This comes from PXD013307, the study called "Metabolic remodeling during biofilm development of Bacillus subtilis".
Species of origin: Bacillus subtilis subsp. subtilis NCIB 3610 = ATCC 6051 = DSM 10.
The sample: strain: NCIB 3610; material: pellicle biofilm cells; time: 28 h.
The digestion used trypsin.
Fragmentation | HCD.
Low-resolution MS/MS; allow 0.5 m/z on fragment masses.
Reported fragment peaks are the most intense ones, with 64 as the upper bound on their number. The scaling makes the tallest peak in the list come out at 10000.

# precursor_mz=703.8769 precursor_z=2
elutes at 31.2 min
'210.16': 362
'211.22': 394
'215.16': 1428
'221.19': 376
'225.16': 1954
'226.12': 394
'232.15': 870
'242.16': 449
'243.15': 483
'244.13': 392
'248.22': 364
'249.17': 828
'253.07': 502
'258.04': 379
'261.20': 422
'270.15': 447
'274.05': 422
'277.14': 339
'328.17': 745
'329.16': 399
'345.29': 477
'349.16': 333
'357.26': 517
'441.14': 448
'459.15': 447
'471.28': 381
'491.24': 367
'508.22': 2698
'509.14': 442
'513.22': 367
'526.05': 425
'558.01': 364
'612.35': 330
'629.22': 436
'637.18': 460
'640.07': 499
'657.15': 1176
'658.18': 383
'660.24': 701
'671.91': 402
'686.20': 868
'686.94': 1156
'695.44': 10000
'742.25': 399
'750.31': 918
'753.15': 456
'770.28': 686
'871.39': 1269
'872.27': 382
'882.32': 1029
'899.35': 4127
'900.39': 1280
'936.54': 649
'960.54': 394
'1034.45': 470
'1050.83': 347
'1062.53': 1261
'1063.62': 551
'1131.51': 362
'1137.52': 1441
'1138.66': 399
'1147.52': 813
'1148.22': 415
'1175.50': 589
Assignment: RLSNGELEYLGR (0.99)
Modified residues: none | Monoisotopic mass: 1405.7314 Da | Precursor error: +5.6 ppm | Intensity explained: 50% | Cleavages seen: 8 of 11 | Protein match: Plipastatin synthase subunit B (ppsB, P39846) | Protein's organism: Bacillus subtilis | Neutral mass: 1405.739 Da | Order taken from the database: R1-L2, G5-E6, G11-R12
Peaks accounted for: 215.16: y2-NH3; 232.15: y2; 242.16: a2; 253.07: b2-NH3; 270.15: b2; 328.17: y3-NH3; 345.29: y3; 357.26: b3; 471.28: b4; 491.24: y4-NH3; 508.22: y4; 509.14: y4 13C; 637.18: y5; 657.15: b6; 658.18: b6 13C; 750.31: y6; 770.28: b7; 871.39: a8; 882.32: b8-NH3; 899.35: b8; 900.39: b8 13C; 936.54: y8; 1034.45: a9; 1062.53: b9; 1063.62: b9 13C; 1137.52: y10; 1138.66: y10 13C; 1147.52: a10; 1175.50: b10